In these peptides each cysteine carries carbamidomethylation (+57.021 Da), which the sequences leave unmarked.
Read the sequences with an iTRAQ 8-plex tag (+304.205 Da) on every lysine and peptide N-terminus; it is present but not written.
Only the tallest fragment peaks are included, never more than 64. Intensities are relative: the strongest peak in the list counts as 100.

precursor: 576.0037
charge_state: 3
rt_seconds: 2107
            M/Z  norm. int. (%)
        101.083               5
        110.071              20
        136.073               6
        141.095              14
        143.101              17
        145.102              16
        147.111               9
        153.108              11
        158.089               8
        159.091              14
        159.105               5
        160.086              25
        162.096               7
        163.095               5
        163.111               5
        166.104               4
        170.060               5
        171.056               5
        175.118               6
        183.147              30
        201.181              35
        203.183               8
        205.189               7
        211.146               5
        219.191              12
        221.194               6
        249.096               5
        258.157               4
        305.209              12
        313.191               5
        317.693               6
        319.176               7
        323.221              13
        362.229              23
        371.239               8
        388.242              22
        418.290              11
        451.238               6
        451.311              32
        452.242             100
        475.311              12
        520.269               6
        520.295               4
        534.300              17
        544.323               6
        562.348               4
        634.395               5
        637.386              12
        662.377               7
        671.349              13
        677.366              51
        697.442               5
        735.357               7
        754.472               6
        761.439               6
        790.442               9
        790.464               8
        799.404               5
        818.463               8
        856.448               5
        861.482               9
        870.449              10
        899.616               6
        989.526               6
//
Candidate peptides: {"M[+15.9949]PLVGLGTWK": 0.50, "M[+15.9949]PIVGLGTWK": 0.50}
The sequence fits with Ile and with Leu.
Measured neutral mass: 1724.989 Da
Peak labels for the first candidate: 452.242 = b1 | 451.311 = y1 | 159.091 = imm W | 637.386 = y2 | 305.209 = tag ion | 790.464 = a5 | 818.463 = b5 | 662.377 = b3 | 761.439 = b4 | 697.442 = b4-CH4SO

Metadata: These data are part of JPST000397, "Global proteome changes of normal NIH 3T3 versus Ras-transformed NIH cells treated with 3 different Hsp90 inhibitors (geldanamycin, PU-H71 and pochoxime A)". Organism: Mus musculus. Sample conditions: material: cultured fibroblast cells; time: 24 h treatment; medium: DMEM with 10% fetal bovine serum; mixed in run: normal NIH-3T3 and Ras-transformed NIH-3T3 cells treated with vehicle (DMSO), geldanamycin, PU-H71 or pochoxime A. Cleaved with trypsin. Instrument = TripleTOF 5600.